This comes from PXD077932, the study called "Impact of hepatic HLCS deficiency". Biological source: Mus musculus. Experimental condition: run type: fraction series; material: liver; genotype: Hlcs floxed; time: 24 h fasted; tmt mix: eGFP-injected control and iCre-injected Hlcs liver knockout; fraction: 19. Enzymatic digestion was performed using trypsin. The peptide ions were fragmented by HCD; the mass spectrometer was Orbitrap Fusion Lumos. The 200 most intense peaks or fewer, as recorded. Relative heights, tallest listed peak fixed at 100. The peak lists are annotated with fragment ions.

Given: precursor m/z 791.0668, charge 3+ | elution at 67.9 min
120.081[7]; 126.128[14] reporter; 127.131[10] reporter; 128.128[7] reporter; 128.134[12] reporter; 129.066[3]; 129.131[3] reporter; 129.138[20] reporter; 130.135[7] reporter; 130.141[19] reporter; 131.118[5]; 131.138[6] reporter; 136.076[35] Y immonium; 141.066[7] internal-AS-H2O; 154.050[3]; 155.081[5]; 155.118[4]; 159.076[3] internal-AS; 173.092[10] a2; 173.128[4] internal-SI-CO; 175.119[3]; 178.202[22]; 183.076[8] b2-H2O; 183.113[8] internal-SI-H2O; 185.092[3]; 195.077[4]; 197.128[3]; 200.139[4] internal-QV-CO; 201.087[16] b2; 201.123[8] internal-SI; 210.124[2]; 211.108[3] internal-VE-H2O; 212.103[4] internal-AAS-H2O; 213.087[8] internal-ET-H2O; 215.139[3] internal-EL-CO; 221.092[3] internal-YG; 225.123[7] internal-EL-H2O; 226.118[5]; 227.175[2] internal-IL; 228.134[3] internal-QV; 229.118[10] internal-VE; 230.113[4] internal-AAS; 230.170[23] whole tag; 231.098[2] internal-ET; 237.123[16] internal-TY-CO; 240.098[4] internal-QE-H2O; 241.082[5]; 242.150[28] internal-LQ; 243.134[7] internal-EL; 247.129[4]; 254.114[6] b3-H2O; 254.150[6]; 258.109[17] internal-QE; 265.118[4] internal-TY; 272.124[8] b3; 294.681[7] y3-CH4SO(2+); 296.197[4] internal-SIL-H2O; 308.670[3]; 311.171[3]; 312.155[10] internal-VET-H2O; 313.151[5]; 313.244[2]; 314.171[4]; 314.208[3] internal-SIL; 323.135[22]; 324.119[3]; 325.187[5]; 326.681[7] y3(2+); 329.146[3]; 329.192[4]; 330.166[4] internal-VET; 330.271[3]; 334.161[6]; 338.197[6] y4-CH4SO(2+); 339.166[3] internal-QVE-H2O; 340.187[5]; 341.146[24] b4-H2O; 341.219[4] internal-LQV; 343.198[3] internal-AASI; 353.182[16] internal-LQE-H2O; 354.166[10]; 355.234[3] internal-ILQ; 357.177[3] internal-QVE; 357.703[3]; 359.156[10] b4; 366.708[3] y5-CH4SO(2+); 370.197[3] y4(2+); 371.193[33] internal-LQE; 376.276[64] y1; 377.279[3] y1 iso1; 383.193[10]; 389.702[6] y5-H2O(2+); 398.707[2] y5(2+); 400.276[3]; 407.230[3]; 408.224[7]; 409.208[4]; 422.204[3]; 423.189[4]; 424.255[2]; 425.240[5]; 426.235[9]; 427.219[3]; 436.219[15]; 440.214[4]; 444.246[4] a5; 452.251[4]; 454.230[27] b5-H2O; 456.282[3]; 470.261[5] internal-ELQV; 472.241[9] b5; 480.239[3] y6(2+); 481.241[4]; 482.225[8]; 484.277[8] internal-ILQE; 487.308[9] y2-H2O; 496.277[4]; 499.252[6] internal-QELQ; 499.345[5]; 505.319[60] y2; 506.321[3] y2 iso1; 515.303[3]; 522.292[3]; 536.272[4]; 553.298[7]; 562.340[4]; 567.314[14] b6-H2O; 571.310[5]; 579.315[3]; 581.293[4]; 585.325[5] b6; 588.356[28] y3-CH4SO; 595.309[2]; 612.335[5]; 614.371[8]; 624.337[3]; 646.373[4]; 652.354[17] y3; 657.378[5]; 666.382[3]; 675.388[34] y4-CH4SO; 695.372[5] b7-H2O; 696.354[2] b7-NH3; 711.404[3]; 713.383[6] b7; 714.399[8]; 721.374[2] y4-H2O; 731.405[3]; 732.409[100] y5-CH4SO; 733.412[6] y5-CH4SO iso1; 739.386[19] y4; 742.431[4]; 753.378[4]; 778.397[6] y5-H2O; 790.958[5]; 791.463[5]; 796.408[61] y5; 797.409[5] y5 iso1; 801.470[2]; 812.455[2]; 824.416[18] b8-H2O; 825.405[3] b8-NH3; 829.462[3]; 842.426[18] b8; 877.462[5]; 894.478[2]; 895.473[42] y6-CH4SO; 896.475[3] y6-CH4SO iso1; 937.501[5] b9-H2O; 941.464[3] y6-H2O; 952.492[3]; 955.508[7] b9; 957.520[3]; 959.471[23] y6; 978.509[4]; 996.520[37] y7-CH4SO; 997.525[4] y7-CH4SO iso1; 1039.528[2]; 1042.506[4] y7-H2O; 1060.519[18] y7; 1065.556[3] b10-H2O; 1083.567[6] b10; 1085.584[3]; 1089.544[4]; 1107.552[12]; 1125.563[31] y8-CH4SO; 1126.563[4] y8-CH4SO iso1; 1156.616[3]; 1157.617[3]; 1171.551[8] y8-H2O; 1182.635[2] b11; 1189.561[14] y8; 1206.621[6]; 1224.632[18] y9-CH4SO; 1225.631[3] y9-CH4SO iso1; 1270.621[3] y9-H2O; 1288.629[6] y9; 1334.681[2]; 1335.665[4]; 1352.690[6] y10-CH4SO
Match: EAASILQELQVETYGSM(ox)EK(tmt) - 99%
Theoretical neutral mass: 2370.1827 Da
Share of listed intensity explained: 76%
Bonds covered: 17 of 18
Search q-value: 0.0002
Protein's organism: Mus musculus
Precursor neutral mass: 2370.179 Da